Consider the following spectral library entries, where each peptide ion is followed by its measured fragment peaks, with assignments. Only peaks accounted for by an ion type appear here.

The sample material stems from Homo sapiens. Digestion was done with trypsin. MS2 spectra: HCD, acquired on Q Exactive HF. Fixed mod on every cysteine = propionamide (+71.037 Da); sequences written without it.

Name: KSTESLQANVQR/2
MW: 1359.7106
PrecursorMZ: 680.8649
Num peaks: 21
101.108 16 a1
175.119 58 y1
198.124 16 b2-H2O
216.134 21 b2
303.178 11 y2
402.247 7 y3
428.213 8 b4-H2O
446.227 7 b4
516.293 19 y4
533.261 6 b5
587.327 41 y5
628.331 11 b6-H2O
671.858 32 parent-H2O++
672.355 67 parent-NH3++
698.358 6 y6-NH3
715.386 63 y6
828.466 42 y7
915.502 75 y8
1044.547 38 y9
1145.594 68 y10
1232.624 100 y11
Reliability: 99%